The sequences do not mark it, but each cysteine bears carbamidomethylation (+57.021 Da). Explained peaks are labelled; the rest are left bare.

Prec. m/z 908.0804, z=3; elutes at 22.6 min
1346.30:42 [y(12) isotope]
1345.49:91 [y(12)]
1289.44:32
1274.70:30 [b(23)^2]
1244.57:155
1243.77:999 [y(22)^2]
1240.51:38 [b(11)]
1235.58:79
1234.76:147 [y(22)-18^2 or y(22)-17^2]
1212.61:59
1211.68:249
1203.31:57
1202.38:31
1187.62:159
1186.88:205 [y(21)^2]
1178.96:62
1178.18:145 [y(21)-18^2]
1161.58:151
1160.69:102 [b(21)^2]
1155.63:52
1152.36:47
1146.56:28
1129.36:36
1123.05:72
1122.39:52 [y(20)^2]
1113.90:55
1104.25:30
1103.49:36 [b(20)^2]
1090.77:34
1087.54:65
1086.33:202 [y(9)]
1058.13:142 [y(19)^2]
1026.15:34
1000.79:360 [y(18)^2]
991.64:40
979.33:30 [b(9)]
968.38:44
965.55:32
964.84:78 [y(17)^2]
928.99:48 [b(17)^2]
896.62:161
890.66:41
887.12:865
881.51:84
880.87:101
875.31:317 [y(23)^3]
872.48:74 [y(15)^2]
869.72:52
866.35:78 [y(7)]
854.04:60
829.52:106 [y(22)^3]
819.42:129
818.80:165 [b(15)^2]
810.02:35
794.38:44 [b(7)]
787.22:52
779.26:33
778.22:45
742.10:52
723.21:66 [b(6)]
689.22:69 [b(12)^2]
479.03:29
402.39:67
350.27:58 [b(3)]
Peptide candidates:
1. VHLEEDAGKNM(ox)HGSDGYSYVDLNR: very strong
Modifications: oxidation on M11
Precursor error: +3.8 ppm
Matched intensity: 52%
Bonds covered: 15 of 23
Neutral mass: 2721.219 Da
Residues the ladder does not order: G8-K9, N10-M11, G13-D15, G16-Y17, S18-V20, L22-N23

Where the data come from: The sample derives from Trichococcus patagoniensis. Recorded for this sample: strain: DSM 18806T; material: cells; treatment: growth at 30 °C; extract: French press lysate, in-gel tryptic digest; fraction: gel slice b. The enzyme used for digestion was trypsin. Which instrument and fragmentation? LTQ Orbitrap and CID. MS2 resolution: low (0.5 m/z tolerance).